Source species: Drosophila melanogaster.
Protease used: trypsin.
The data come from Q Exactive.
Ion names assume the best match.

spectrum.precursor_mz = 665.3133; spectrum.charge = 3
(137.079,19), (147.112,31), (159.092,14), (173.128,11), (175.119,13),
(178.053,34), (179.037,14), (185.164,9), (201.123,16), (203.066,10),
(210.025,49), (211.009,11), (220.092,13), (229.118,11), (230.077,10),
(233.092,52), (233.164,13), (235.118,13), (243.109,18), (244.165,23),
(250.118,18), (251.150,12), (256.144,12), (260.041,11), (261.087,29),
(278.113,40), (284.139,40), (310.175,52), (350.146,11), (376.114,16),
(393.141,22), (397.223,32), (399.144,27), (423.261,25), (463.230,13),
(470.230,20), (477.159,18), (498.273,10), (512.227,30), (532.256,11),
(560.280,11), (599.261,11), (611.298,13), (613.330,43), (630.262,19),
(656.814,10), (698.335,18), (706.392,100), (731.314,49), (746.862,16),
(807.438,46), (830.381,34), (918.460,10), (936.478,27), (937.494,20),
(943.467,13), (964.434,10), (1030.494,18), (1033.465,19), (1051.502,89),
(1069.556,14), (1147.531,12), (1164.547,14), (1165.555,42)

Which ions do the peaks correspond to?
y(6) at 731.31; y(7) at 830.38; internal-TC[Carbamidomethyl]HI at 512.23; internal-TC[Carbamidomethyl]H at 399.14; y(4) at 470.23; y(5) at 630.26; y(12) 2+ at 698.34; b(3) at 243.11; y(9) at 1030.49; y(13) 2+ at 746.86; b(11) at 1164.55; y(8)-H2O 2+ at 463.23; y(2) at 220.09; y(8) at 943.47; b(11)-NH3 at 1147.53; b(6) at 599.26; internal-PHD at 350.15; b(9) at 964.43; y(2)-NH3 at 203.07

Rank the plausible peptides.
GGQQMPHDLSLVTC[Carbamidomethyl]HISN
Confidence: 0.99

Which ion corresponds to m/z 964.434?
The ion b(9) accounts for m/z 964.434: the first 9 residues (GGQQMPHDL), charge 1+.

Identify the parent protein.
GH04282p (WUN-like, Q9VNT8), residues 288 to 305.

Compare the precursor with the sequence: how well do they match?
The error is +1.7 ppm, given a calculated m/z of 665.3121.